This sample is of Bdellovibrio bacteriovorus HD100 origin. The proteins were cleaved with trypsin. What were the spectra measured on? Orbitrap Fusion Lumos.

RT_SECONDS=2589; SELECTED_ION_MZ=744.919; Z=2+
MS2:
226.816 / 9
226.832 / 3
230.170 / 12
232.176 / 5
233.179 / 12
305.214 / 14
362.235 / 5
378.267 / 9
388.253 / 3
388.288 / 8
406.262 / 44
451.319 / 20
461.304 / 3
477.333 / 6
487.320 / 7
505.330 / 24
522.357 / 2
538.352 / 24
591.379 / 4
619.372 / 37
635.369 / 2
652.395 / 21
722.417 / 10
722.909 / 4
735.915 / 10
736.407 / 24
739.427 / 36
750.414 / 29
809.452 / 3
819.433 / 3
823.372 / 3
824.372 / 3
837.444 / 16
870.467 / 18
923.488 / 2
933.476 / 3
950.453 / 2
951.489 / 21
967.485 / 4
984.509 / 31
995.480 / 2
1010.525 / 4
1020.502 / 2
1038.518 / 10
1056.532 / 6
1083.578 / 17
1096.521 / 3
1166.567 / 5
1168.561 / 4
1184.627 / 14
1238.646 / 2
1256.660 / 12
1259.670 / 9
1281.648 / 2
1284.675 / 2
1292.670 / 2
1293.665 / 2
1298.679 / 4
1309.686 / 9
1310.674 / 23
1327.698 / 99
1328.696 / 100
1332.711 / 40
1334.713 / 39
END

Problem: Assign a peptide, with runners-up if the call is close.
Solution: (tmtpro)-TVNMSNSK(tmtpro) (0.99)

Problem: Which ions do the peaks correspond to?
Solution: 451.319 is y1, 538.352 is y2, 652.395 is y3, 739.427 is y4, 870.467 is y5, 984.509 is y6, 1083.578 is y7, 406.262 is b1, 505.330 is b2, 619.372 is b3, 750.414 is b4, 837.444 is b5, 951.489 is b6, 1038.518 is b7, 635.369 is y3-NH3, 967.485 is y6-NH3, 487.320 is b2-H2O, 819.433 is b5-H2O, 933.476 is b6-H2O, 1020.502 is b7-H2O, 378.267 is a1, 477.333 is a2, 591.379 is a3, 722.417 is a4, 809.452 is a5, 923.488 is a6, 1010.525 is a7, 735.915 is parent-H2O^2+, 736.407 is parent-NH3^2+, 305.214 is intact tag

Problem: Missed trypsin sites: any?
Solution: No, none.

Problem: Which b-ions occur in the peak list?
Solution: b1, b2, b3, b4, b5, b6 and b7.

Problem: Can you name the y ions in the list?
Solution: y1, y2, y3, y4, y5, y6 and y7.

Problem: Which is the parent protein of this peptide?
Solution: Cell wall surface anchor family protein (Bd2872, Q6MJA9), residues 75 to 82.